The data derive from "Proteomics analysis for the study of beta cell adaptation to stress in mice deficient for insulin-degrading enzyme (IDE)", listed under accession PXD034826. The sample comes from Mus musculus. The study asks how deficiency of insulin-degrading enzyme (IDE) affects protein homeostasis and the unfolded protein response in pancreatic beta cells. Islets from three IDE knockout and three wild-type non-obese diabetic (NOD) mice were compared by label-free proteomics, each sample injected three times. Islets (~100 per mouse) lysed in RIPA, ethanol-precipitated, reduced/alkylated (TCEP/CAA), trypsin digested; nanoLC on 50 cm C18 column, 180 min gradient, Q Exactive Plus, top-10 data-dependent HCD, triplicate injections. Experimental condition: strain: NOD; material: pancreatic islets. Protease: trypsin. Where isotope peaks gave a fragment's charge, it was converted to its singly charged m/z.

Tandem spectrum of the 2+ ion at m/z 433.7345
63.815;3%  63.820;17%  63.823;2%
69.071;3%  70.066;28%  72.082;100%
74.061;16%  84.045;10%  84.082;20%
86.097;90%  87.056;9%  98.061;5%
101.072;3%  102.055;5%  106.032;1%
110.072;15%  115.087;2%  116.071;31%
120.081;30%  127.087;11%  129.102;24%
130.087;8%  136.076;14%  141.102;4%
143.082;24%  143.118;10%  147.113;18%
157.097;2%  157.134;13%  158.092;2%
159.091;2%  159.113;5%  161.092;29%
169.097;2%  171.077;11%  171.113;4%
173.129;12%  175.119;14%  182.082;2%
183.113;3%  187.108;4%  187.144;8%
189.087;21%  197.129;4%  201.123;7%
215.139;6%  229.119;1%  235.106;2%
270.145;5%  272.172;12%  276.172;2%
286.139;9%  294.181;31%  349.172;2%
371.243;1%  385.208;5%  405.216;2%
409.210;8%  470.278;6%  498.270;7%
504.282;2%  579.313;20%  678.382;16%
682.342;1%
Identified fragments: 147.113 is y1, 294.181 is y2, 409.210 is y3, 678.382 is y6, 189.087 is b2, 129.102 is y1-H2O, 130.087 is y1-NH3, 276.172 is y2-H2O, 171.077 is b2-H2O, 161.092 is a2, 143.118 is int IG-CO, 157.097 is int GV, 171.113 is int IG, 187.144 is int TI-CO, 197.129 is int TI-H2O, 215.139 is int TI, 385.208 is int IGVD, 72.082 is V immonium, 74.061 is T immonium, 84.082 is K-NH3 immonium, 86.097 is L/I immonium, 120.081 is F immonium
Candidates:
1. STIGVDFK	95%
PTMs: none
Chemical formula: C39H63N9O13
Precursor mass error: -0.1 ppm
Bond coverage: 4 of 7
Neutral mass: 865.454 Da
Cleavage: one end was not made by the enzyme